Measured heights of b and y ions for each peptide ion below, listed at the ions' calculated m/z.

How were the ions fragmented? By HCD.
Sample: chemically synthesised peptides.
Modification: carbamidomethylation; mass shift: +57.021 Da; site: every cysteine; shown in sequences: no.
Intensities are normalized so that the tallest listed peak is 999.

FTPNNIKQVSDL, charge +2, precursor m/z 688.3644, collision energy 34
132.10	708	y1+
247.13	999	y2+
249.12	659	b2+
334.16	354	y3+
408.22	36	b7++
433.23	92	y4+
472.25	18	b8++
561.29	128	y5+
564.31	688	y10++
574.26	24	b5+
614.83	27	y11++
687.35	58	b6+
689.38	852	y6+
802.47	184	y7+
815.44	17	b7+
916.51	245	y8+
943.50	69	b8+
1030.55	252	y9+
1042.57	66	b9+
1127.61	355	y10+

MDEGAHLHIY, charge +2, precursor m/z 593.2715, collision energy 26
182.08	162	y1+
247.07	486	b2+
295.17	396	y2+
376.12	132	b3+
405.72	104	y7++
433.14	51	b4+
446.19	894	b8++
470.24	510	y8++
502.73	855	b9++
504.18	42	b5+
527.75	420	y9++
545.31	128	y4+
641.23	139	b6+
682.37	240	y5+
753.40	76	y6+
754.32	150	b7+
810.43	376	y7+
891.38	999	b8+
939.47	315	y8+
1004.46	92	b9+
1054.50	445	y9+

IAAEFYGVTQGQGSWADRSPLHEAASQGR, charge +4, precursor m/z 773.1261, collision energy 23
175.12	50	y1+
185.13	504	b2+
256.17	186	b3+
385.21	246	b4+
428.21	51	y8++
436.90	29	y12+++
532.28	86	b5+
533.28	55	y10++
589.31	95	y6+
608.96	30	y17+++
654.84	58	y12++
670.66	128	y19+++
695.34	89	b6+
712.36	65	y13++
713.34	191	y20+++
718.35	92	y7+
747.02	456	y21+++
747.87	47	y14++
752.36	78	b7+
780.05	206	y22+++
799.05	914	y23+++
840.91	62	y15++
851.43	72	b8+
853.41	796	y24+++
855.41	36	y8+
884.43	84	y16++
902.43	674	y25+++
912.94	158	y17++
945.45	261	y26+++
969.13	532	y27+++
969.46	999	b18++
976.97	52	y18++
992.80	173	y28+++
1005.48	248	y19++
1061.50	61	b20++
1069.51	59	y20++
1120.03	274	y21++
1169.57	37	y22++
1198.08	140	y23++
1279.61	35	y24++

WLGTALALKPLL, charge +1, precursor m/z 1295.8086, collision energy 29
300.17	59	b2+
342.24	206	y3+
458.24	67	b4+
470.33	580	y4+
529.28	211	b5+
583.42	170	y5+
642.36	410	b6+
654.45	176	y6+
713.40	999	b7+
767.54	46	y7+
826.48	941	b8+
954.58	959	b9+
996.65	105	y10+
1051.63	128	b10+
1164.71	216	b11+

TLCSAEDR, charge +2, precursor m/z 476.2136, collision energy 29
175.12	140	y1+
215.14	227	b2+
290.15	34	y2+
369.15	191	y6++
375.17	19	b3+
419.19	29	y3+
490.23	111	y4+
577.26	326	y5+
737.29	999	y6+

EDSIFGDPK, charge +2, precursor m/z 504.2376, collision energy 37
147.11	87	y1+
244.17	999	y2+
245.08	66	b2+
332.11	39	b3+
359.19	14	y3+
416.21	72	y4+
445.19	2	b4+
563.28	238	y5+
676.37	22	y6+
763.40	36	y7+
878.43	8	y8+

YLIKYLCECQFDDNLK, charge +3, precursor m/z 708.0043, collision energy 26
147.11	104	y1+
260.20	37	y2+
277.15	617	b2+
374.24	56	y3+
440.21	28	y7++
477.76	37	b7++
489.27	122	y4+
520.23	126	y8++
604.29	398	y5+
622.30	40	b9++
664.77	190	y10++
681.40	94	b5+
751.36	865	y6+
794.48	245	b6+
866.89	344	y13++
879.42	414	y7+
923.43	999	y14++
954.51	145	b7+
979.97	185	y15++
988.45	32	b15++
1039.45	261	y8+
1083.55	266	b8+
1168.49	120	y9+
1243.58	54	b9+
1328.52	47	y10+

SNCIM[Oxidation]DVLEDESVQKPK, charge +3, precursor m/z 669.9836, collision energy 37
147.11	271	y1+
202.08	666	b2+
244.17	999	y2+
300.20	18	y5++
343.71	47	y6++
372.26	537	y3+
465.75	38	y8++
500.32	370	y4+
530.27	67	y9++
586.81	107	y10++
599.39	207	y5+
622.23	68	b5+
636.35	39	y11++
686.42	470	y6+
693.86	64	y12++
737.26	178	b6+
767.38	83	y13++
815.46	292	y7+
823.92	23	y14++
836.33	78	b7+
930.49	576	y8+
1059.53	524	y9+
1172.62	401	y10+
1271.68	81	y11+
1386.71	77	y12+
1533.75	32	y13+

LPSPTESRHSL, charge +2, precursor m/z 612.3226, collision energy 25
211.14	168	b2+
463.74	414	y8++
503.26	114	b9++
507.25	427	y9++
512.29	112	y4+
546.78	246	b10++
555.78	999	y10++
926.47	363	y8+
1013.50	482	y9+

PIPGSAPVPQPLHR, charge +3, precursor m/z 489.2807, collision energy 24
175.12	63	y1+
211.14	194	b2+
261.66	31	y4++
374.22	360	y6++
522.31	339	y4+
523.29	136	b6+
579.82	49	y11++
620.34	64	b7+
628.35	999	y12++
719.41	103	b8+
747.43	382	y6+
943.55	188	y8+

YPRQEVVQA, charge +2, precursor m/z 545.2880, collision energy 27
218.11	405	y2+
261.12	9	b2+
317.18	100	y3+
337.67	60	b5++
387.20	333	b6++
416.25	5	y4+
417.22	20	b3+
436.73	189	b7++
463.76	14	y8++
500.76	311	b8++
545.28	205	b4+
545.29	205	y5+
673.35	4	y6+
674.33	184	b5+
773.39	680	b6+
829.45	17	y7+
872.46	999	b7+
926.51	20	y8+
1000.52	18	b8+